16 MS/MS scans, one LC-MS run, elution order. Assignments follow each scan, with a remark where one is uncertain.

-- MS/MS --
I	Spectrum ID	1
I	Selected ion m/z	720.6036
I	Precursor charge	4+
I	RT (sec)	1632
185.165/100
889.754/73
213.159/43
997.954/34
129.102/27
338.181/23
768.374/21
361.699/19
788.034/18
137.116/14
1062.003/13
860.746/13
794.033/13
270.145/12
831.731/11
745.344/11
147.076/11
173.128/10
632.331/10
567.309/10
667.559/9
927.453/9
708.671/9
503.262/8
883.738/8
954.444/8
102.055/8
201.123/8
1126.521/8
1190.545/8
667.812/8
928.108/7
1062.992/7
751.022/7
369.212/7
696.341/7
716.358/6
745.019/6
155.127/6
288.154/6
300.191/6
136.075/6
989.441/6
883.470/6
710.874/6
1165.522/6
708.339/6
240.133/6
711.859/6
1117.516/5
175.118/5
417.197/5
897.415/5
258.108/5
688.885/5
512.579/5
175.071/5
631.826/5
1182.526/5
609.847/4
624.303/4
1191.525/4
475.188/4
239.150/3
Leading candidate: VLSSIEQKSNEEGSEEKGPEVREYR - secure
Matched intensity: 73%; Protein match: 14-3-3 protein sigma (SFN, P31947); Measured neutral mass: 2878.385 Da
Marked peaks: 175.118 y1; 338.181 y2; 361.699 y5(2+); 503.262 y8(2+); 567.309 y9(2+); 631.826 y10(2+); 696.341 y11(2+); 768.374 y13(2+); 512.579 y13(3+); 897.415 y15(2+); 954.444 y16(2+); 997.954 y17(2+); 1062.003 y18(2+); 708.339 y18(3+); 751.022 y19(3+); 1190.545 y20(2+); 794.033 y20(3+); 831.731 y21(3+); 860.746 y22(3+); 889.754 y23(3+); 927.453 y24(3+); 213.159 b2; 300.191 b3; 989.441 y17-17(2+); 1117.516 y19-17(2+); 369.212 b4-18; 185.165 a2; 147.076 int SS-28; 173.128 int LS-28; 175.071 int SS; 201.123 int LS; 258.108 int EQ; 270.145 int LSS-18; 288.154 int LSS; 417.197 int SSIE; 102.055 imm(E); 136.075 imm(Y); 708.671 y18(3+) isotope

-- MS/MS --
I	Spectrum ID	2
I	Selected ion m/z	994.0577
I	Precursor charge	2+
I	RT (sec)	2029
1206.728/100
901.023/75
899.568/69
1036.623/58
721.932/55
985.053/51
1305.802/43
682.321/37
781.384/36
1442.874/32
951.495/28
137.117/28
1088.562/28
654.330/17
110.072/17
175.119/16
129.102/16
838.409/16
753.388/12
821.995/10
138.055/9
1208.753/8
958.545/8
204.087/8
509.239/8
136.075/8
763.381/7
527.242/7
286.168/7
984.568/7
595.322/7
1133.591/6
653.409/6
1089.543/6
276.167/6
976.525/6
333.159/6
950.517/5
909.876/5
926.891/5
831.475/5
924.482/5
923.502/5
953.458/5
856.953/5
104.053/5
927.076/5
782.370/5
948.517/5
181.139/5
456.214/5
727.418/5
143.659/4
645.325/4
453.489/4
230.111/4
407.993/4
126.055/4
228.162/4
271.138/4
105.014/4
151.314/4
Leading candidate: AN(deam)GTTVHVGIHPSKVVITR - secure
Matched intensity: 74%; Measured neutral mass: 1986.101 Da
Marked peaks: 175.119 y1; 276.167 y2; 899.568 y8; 1036.623 y9; 1206.728 y11; 1305.802 y12; 653.409 y12(2+); 1442.874 y13; 721.932 y13(2+); 821.995 y15(2+); 901.023 y17(2+); 958.545 y18(2+); 682.321 b7; 781.384 b8; 838.409 b9; 951.495 b10; 1088.562 b11; 527.242 b6-18; 763.381 b8-18; 753.388 a8; 923.502 a10; 985.053 p-18(2+); 110.072 imm(H)

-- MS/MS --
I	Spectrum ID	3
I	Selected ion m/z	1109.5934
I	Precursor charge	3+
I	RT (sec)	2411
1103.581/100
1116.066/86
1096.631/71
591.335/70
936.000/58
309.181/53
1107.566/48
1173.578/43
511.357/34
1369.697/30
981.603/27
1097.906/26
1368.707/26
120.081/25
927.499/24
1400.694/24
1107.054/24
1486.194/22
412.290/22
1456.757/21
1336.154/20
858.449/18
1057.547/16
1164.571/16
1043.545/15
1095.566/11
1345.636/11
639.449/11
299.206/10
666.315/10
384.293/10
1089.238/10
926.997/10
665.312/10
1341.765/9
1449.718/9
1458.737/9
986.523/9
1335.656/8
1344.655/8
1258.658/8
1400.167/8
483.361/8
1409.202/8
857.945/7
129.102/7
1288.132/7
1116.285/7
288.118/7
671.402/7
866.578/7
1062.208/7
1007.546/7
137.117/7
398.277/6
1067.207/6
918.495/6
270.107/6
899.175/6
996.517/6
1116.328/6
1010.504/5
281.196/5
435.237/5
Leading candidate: KAVIVKNIDDGTSDRPYSHALVAGIDRYPR - probable
Matched intensity: 60%; Protein match: Large ribosomal subunit protein eL27 (RPL27, P61353); Measured neutral mass: 3325.758 Da
Marked peaks: 435.237 y3; 591.335 y4; 857.945 y15(2+); 936.000 y16(2+); 1116.066 y20(2+); 1173.578 y21(2+); 1344.655 y24(2+); 299.206 b3; 412.290 b4; 511.357 b5; 639.449 b6; 866.578 b8; 981.603 b9; 1096.631 b10; 1456.757 b14; 1368.707 b26(2+); 858.449 y7-18; 926.997 y16-18(2+); 1107.054 y20-18(2+); 1164.571 y21-18(2+); 1335.656 y24-18(2+); 1449.718 y26-17(2+); 281.196 b3-18; 384.293 a4; 483.361 a5; 1103.581 p-18(3+); 1336.154 y24-18(2+) isotope

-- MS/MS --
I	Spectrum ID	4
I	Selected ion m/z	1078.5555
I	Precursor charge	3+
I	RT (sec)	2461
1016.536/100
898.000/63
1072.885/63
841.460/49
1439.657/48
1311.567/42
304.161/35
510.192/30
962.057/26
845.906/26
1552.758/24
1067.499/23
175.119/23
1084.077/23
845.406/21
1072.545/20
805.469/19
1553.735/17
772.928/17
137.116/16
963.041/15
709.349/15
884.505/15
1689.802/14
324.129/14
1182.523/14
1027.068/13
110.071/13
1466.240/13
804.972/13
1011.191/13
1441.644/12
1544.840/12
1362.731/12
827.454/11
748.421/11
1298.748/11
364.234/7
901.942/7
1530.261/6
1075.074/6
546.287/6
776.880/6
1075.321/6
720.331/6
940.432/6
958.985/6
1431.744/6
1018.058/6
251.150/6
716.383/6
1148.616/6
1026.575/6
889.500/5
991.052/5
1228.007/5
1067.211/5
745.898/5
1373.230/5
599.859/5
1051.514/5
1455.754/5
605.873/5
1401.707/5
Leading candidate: ADHGEPIGRGTKVILHLKEDQTEYLEER - secure
Matched intensity: 77%; Measured neutral mass: 3232.645 Da
Marked peaks: 175.119 y1; 304.161 y2; 546.287 y4; 709.349 y5; 1067.499 y8; 1182.523 y9; 1311.567 y10; 1439.657 y11; 1552.758 y12; 776.880 y12(2+); 1689.802 y13; 845.406 y13(2+); 901.942 y14(2+); 1362.731 y23(2+); 1455.754 y25(2+); 1016.536 y26(3+); 324.129 b3; 510.192 b5; 720.331 b7; 716.383 b14(2+); 1544.840 b15; 772.928 b15(2+); 841.460 b16(2+); 898.000 b17(2+); 962.057 b18(2+); 1026.575 b19(2+); 1084.077 b20(2+); 1530.261 b27(2+); 889.500 b17-17(2+); 1018.058 b19-17(2+); 1075.074 b20-18(2+); 1072.545 p-18(3+); 1072.885 p-17(3+); 251.150 int LH; 364.234 int ILH; 110.071 imm(H); 845.906 y13(2+) isotope; 1027.068 b19(2+) isotope

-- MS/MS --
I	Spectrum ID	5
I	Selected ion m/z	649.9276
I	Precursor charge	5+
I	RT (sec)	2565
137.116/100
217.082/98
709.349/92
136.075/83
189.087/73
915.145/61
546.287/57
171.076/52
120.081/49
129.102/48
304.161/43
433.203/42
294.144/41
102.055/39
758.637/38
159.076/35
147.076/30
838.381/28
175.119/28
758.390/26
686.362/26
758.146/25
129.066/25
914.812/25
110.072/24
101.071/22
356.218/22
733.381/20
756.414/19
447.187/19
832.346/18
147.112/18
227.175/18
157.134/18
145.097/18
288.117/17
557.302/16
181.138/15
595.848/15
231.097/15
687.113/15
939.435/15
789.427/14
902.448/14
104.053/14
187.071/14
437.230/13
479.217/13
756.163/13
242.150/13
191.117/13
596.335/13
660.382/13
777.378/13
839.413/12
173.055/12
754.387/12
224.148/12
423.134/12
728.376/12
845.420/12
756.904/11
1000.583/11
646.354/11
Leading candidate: TDTGEPMGRGTKVILHLKEDQTEYLEER - probable
Matched intensity: 41%; Protein match: Heat shock protein HSP 90-alpha (HSP90AA1, P07900); Measured neutral mass: 3244.602 Da
Marked peaks: 175.119 y1; 304.161 y2; 433.203 y3; 546.287 y4; 709.349 y5; 939.435 y7; 914.812 y23(3+); 217.082 b2; 189.087 a2; 288.117 int TGE; 101.071 imm(Q); 102.055 imm(E); 104.053 imm(M); 110.072 imm(H); 136.075 imm(Y); 915.145 y23(3+) isotope

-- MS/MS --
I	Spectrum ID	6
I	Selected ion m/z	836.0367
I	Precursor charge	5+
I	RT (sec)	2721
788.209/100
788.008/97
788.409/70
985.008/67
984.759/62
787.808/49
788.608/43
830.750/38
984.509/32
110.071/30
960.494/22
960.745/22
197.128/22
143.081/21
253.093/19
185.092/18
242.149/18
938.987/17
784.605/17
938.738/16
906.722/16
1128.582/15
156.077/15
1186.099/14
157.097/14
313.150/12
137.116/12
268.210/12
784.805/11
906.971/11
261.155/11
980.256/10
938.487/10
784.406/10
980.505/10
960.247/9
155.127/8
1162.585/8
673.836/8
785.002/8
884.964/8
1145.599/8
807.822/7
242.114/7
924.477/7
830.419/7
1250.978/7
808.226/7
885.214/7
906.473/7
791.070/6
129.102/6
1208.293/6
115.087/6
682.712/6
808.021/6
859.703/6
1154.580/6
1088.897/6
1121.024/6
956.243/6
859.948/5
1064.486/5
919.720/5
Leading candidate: AAVPSGASTGIYEALELRDNDKTRYMGKGVSKAVEHINK - uncertain
Measured neutral mass: 4175.147 Da
Marked peaks: 261.155 y2; 682.712 y18(3+); 1088.897 y28(3+); 1145.599 y30(3+); 1208.293 y32(3+); 1250.978 y34(3+); 787.808 y36(5+); 143.081 b2; 242.149 b3; 129.102 y1-18; 884.964 b18-18(2+); 115.087 a2; 110.071 imm(H); 788.008 y36(5+) isotope; 788.209 y36(5+) 2nd isotope; 788.409 y36(5+) 3rd isotope

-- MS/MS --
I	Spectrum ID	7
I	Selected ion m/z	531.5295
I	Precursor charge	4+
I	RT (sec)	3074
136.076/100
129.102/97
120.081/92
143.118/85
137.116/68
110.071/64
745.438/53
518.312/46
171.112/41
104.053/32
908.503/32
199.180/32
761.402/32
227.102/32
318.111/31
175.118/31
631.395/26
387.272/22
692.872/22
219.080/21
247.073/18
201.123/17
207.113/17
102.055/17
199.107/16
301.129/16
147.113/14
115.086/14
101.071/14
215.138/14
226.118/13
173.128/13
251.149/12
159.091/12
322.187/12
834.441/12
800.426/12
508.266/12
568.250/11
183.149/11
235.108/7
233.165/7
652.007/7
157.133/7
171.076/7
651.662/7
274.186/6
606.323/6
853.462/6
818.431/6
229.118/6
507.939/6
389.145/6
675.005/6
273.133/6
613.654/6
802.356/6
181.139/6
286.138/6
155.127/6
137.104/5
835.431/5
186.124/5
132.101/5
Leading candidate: VADMALHYANKYNIMLVR with an M+1 precursor - probable
Matched intensity: 55%; Protein match: T-complex protein 1 subunit theta (CCT8, P50990); Measured neutral mass: 2122.089 Da (M+1 peak)
Marked peaks: 175.118 y1; 274.186 y2; 387.272 y3; 518.312 y4; 631.395 y5; 745.438 y6; 908.503 y7; 692.872 y11(2+); 761.402 y12(2+); 507.939 y12(3+); 853.462 y14(2+); 675.005 y17(3+); 171.112 b2; 286.138 b3; 251.149 y4-17(2+); 143.118 a2; 207.113 int YA-28; 219.080 int DM-28; 235.108 int YA; 247.073 int DM; 273.133 int HY-28; 301.129 int HY; 318.111 int ADM; 322.187 int ALH; 389.145 int ADMA; 104.053 imm(M); 110.071 imm(H); 136.076 imm(Y)

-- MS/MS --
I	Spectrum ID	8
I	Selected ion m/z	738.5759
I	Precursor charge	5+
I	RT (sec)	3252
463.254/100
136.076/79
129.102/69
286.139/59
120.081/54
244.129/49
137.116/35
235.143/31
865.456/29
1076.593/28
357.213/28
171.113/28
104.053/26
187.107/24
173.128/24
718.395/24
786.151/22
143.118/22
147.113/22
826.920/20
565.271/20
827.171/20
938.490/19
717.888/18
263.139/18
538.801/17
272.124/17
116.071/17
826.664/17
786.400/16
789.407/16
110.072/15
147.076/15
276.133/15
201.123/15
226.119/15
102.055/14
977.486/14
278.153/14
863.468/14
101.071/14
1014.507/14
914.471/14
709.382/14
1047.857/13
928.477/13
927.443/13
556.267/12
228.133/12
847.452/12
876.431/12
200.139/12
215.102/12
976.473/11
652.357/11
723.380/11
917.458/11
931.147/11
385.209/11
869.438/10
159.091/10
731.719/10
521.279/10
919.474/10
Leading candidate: LGDVYVNDAFGTAHRAHSSMVGVNLPQKAGGFLMK with an M+1 precursor - probable
Matched intensity: 44%; Protein match: Phosphoglycerate kinase 1 (PGK1, P00558); Measured neutral mass: 3687.843 Da (M+1 peak)
Marked peaks: 147.113 y1; 278.153 y2; 652.357 y6; 723.380 y7; 1076.593 y10; 538.801 y10(2+); 865.456 y25(3+); 914.471 y26(3+); 1014.507 y29(3+); 171.113 b2; 286.139 b3; 385.209 b4; 129.102 y1-18; 521.279 y4-17; 143.118 a2; 357.213 a4; 272.124 int GDV; 276.133 int AFG; 101.071 imm(Q); 104.053 imm(M); 110.072 imm(H); 120.081 imm(F); 136.076 imm(Y)

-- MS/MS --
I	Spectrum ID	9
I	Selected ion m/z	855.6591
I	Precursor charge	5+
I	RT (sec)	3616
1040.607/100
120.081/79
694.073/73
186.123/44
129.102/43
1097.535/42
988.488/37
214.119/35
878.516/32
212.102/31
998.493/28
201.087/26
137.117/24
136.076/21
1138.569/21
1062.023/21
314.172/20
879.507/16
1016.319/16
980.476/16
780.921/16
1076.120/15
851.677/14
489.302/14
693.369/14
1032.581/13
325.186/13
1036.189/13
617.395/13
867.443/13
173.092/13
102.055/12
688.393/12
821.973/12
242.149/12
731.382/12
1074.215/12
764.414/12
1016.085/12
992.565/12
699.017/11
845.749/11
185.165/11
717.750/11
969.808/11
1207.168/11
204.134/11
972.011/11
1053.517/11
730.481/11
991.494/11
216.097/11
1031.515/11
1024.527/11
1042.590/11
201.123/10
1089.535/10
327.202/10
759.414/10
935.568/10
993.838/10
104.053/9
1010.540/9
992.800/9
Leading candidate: NVIKEKYGKDATNVGDEGGFAPNILENKEGLELLKTAIGK with an M+1 precursor - probable
Matched intensity: 61%; Protein match: Alpha-enolase (ENO1, P06733); Measured neutral mass: 4273.259 Da (M+1 peak)
Marked peaks: 204.134 y2; 489.302 y5; 617.395 y6; 730.481 y7; 821.973 y15(2+); 878.516 y16(2+); 1040.607 y19(2+); 694.073 y19(3+); 1076.120 y20(2+); 717.750 y20(3+); 214.119 b2; 327.202 b3; 731.382 b13(2+); 780.921 b14(2+); 988.488 b19(2+); 1062.023 b20(2+); 1097.535 b21(2+); 129.102 y1-18; 1053.517 b20-17(2+); 186.123 a2; 173.092 int AT; 212.102 int PN; 216.097 int TN; 242.149 int AIG; 325.186 int PNI; 102.055 imm(E); 120.081 imm(F); 136.076 imm(Y)

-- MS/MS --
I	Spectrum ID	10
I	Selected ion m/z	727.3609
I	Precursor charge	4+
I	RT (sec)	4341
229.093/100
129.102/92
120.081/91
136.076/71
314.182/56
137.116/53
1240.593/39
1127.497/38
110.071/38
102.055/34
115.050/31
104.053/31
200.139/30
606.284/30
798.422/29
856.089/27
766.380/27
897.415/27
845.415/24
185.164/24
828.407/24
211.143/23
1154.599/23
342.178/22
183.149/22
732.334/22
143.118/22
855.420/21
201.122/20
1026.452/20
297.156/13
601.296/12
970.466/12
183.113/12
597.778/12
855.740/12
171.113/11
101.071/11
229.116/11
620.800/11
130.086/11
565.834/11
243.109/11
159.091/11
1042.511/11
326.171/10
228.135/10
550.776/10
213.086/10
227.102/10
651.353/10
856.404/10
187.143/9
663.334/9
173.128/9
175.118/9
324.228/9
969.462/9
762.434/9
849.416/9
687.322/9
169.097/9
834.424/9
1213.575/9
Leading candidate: GGNIGDGGGAADRVINQILTEMDGMSTKK with an M+1 precursor - probable
Matched intensity: 41%; Protein match: Transitional endoplasmic reticulum ATPase (VCP, P55072); Measured neutral mass: 2905.414 Da (M+1 peak)
Marked peaks: 651.353 y6; 766.380 y7; 897.415 y8; 1026.452 y9; 1127.497 y10; 1240.593 y11; 620.800 y11(2+); 855.420 y25(3+); 115.050 b2; 229.093 b3; 342.178 b4; 129.102 y1-18; 130.086 y1-17; 314.182 a4; 243.109 int GGGA; 101.071 imm(Q); 102.055 imm(E); 104.053 imm(M)

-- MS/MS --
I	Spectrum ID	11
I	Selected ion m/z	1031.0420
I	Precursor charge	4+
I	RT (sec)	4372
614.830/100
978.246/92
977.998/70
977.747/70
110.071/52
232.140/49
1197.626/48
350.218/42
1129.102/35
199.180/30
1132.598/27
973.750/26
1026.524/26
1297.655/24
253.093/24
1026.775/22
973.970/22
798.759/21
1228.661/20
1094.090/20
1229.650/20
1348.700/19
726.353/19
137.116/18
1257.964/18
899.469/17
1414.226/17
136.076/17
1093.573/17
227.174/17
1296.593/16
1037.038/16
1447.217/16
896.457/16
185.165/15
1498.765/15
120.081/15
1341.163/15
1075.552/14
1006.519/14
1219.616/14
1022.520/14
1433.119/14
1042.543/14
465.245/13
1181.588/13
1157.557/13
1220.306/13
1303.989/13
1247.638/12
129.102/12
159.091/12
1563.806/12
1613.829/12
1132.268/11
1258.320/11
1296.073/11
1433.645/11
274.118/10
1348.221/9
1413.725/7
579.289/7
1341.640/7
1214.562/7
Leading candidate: VIHDNFGIVEGLMTTVHAITATQKTVDGPSGKLWRDGR with an M+1 precursor - probable
Matched intensity: 59%; Protein match: Glyceraldehyde-3-phosphate dehydrogenase (GAPDH, P04406); Measured neutral mass: 4120.139 Da (M+1 peak)
Marked peaks: 232.140 y2; 1228.661 y11; 614.830 y11(2+); 1037.038 y19(2+); 1093.573 y20(2+); 1129.102 y21(2+); 1197.626 y22(2+); 798.759 y22(3+); 1348.221 y25(2+); 1413.725 y26(2+); 1498.765 y28(2+); 1042.543 y29(3+); 1075.552 y30(3+); 1132.268 y32(3+); 977.747 y36(4+); 350.218 b3; 465.245 b4; 579.289 b5; 726.353 b6; 896.457 b8; 1181.588 b11; 977.998 y18-17(2+); 185.165 a2; 1026.524 p-17(4+); 253.093 int HD; 110.071 imm(H); 120.081 imm(F); 159.091 imm(W); 1026.775 p-17(4+) isotope; 1132.598 y32(3+) isotope; 1414.226 y26(2+) isotope

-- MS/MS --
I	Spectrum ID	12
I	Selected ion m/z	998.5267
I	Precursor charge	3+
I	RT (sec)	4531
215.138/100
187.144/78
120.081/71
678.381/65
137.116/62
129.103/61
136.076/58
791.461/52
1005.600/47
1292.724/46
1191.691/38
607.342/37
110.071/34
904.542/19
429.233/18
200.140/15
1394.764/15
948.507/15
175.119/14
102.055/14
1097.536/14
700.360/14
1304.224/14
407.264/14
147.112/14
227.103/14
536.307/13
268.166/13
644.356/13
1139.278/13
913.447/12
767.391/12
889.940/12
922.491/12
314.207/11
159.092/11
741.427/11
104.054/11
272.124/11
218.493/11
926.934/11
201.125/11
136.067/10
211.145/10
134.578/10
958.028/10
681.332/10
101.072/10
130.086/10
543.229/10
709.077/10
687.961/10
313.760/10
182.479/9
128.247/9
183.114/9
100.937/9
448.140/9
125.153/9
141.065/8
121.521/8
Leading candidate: TLVDIAKSQDAEVGDGTTSVTLLAAEFLK with an M+1 precursor - probable
Matched intensity: 55%; Protein match: T-complex protein 1 subunit eta (CCT7, Q99832); Measured neutral mass: 2992.558 Da (M+1 peak)
Marked peaks: 147.112 y1; 407.264 y3; 536.307 y4; 607.342 y5; 678.381 y6; 791.461 y7; 904.542 y8; 1005.600 y9; 1191.691 y11; 215.138 b2; 314.207 b3; 429.233 b4; 129.103 y1-18; 130.086 y1-17; 187.144 a2; 183.114 int VT-18; 200.140 int AK; 201.125 int VT; 272.124 int VGD; 101.072 imm(Q); 102.055 imm(E); 120.081 imm(F)

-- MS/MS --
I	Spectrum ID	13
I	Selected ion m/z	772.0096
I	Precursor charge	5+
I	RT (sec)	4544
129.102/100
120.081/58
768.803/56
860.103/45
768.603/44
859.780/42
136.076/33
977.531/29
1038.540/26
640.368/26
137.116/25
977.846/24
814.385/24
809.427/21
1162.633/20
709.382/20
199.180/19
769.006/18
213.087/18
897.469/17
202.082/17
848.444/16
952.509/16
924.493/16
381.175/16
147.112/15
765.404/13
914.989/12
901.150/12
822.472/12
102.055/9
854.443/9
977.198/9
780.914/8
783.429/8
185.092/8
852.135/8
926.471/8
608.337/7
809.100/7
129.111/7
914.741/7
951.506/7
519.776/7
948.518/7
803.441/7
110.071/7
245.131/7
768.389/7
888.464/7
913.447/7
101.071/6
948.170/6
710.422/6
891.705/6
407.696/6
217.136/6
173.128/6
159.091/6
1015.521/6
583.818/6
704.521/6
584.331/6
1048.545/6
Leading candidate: SNAQRQEISAAFKTLFGRDLLDDLKSELTGKFEK - probable
Matched intensity: 56%; Protein match: Annexin A5 (ANXA5, P08758); Measured neutral mass: 3855.012 Da
Marked peaks: 147.112 y1; 608.337 y5; 709.382 y6; 822.472 y7; 951.506 y8; 1038.540 y9; 519.776 y9(2+); 583.818 y10(2+); 640.368 y11(2+); 1162.633 y20(2+); 809.100 y21(3+); 924.493 y24(3+); 948.170 y25(3+); 977.198 y26(3+); 202.082 b2; 814.385 b7; 407.696 b7(2+); 859.780 b23(3+); 897.469 b24(3+); 129.102 y1-18; 888.464 b16-17(2+); 768.603 p-17(5+); 101.071 imm(Q); 102.055 imm(E); 120.081 imm(F); 768.803 p-17(5+) isotope; 769.006 p-17(5+) 2nd isotope

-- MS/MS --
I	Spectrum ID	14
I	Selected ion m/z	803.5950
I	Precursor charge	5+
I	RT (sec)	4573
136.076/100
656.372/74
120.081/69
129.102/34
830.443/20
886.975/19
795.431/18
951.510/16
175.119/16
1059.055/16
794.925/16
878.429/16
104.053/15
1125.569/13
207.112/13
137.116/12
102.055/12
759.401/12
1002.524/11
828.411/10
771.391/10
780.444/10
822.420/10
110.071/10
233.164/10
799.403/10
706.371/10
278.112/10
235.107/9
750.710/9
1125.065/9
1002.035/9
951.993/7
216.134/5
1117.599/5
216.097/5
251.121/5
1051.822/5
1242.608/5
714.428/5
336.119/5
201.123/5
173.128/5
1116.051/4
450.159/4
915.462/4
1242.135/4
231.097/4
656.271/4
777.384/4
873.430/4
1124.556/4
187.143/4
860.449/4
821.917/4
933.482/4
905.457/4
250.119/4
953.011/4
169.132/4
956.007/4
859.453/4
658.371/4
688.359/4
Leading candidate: DGYNYTLSKTEFLSFMNTELAAFTKNQKDPGVLDR - probable
Matched intensity: 70%; Protein match: Protein S100-A11 (S100A11, P31949); Measured neutral mass: 4012.939 Da
Marked peaks: 175.119 y1; 656.372 y6; 771.391 y7; 759.401 y13(2+); 794.925 y14(2+); 830.443 y15(2+); 886.975 y16(2+); 951.510 y17(2+); 1002.035 y18(2+); 1059.055 y19(2+); 706.371 y19(3+); 1124.556 y20(2+); 336.119 b3; 450.159 b4; 821.917 y15-17(2+); 1116.051 y20-17(2+); 173.128 int LS-28; 201.123 int LS; 207.112 int SF-28; 216.097 int NT; 216.134 int SK; 231.097 int TE; 235.107 int SF; 250.119 int YN-28; 278.112 int YN; 102.055 imm(E); 104.053 imm(M); 120.081 imm(F); 136.076 imm(Y); 795.431 y14(2+) isotope; 1125.065 y20(2+) isotope; 1125.569 y20(2+) 2nd isotope

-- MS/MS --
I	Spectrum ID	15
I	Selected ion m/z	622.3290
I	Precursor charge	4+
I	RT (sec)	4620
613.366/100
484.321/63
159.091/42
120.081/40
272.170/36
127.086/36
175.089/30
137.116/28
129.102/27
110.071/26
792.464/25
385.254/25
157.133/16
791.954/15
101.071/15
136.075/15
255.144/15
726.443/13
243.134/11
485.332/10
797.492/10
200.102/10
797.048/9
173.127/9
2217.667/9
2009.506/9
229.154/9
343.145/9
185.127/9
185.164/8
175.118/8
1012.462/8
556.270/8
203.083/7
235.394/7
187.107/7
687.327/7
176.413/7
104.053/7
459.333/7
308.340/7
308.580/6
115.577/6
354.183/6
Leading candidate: AMTGVEQWPYRAVAQALEVIPR with an M+1 precursor - probable; AMTGVEQ(deam)WPYRAVAQALEVIPR - outside chance
Matched intensity: 59%; Protein match: T-complex protein 1 subunit gamma (CCT3, P49368); Measured neutral mass: 2485.287 Da (M+1 peak)
Marked peaks (best match): 175.118 y1; 272.170 y2; 385.254 y3; 484.321 y4; 613.366 y5; 726.443 y6; 797.492 y7; 791.954 y14(2+); 203.083 b2; 255.144 y2-17; 343.145 b4-18; 175.089 a2; 157.133 int AL-28; 185.127 int AL; 200.102 int AQ; 243.134 int LE; 101.071 imm(Q); 104.053 imm(M); 136.075 imm(Y); 159.091 imm(W)

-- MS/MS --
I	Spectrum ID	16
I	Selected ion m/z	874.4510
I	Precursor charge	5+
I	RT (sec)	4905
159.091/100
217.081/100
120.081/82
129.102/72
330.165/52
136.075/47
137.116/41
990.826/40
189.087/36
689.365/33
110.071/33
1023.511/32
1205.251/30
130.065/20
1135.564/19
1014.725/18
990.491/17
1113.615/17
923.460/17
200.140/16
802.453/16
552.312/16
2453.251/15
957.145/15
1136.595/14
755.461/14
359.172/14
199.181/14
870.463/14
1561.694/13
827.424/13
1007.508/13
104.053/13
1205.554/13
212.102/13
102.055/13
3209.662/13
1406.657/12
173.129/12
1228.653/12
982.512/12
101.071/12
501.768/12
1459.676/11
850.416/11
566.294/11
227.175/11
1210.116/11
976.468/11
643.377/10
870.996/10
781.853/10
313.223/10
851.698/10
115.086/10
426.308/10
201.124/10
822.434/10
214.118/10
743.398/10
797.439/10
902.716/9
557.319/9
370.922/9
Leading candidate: SELIAKIPNFWVTTFVNHPQVSALLGEEDEEALHYLTR with an M+1 precursor - favoured; SELIAKIPNFWVTTFVN(deam)HPQVSALLGEEDEEALHYLTR - outside chance
Protein match: Protein SET (SET, Q01105); Measured neutral mass: 4367.219 Da (M+1 peak)
Marked peaks (best match): 552.312 y4; 689.365 y5; 802.453 y6; 501.768 y8(2+); 566.294 y9(2+); 1561.694 y13; 1135.564 y20(2+); 990.491 y26(3+); 1023.511 y27(3+); 217.081 b2; 330.165 b3; 755.461 b7; 1113.615 b10; 557.319 b10(2+); 189.087 a2; 173.129 int VT-28; 199.181 int LI-28; 200.140 int AK; 201.124 int VT; 212.102 int PN; 214.118 int VN; 227.175 int LI; 313.223 int IAK; 359.172 int PNF; 426.308 int LIAK; 101.071 imm(Q); 102.055 imm(E); 110.071 imm(H); 120.081 imm(F); 136.075 imm(Y); 159.091 imm(W); 990.826 y26(3+) isotope

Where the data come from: Derived from Homo sapiens. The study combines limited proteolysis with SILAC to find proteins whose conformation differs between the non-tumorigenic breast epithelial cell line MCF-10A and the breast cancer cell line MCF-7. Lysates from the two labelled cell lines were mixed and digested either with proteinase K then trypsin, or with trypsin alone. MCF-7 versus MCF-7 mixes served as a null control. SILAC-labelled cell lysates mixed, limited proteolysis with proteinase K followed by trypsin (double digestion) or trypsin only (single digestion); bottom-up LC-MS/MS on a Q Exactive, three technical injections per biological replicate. Sample conditions: material: cell lysate; method: SILAC, Q Exactive; silac pair: MCF-10A vs MCF-7. The proteins underwent trypsin digestion. Spectra were acquired by HCD fragmentation.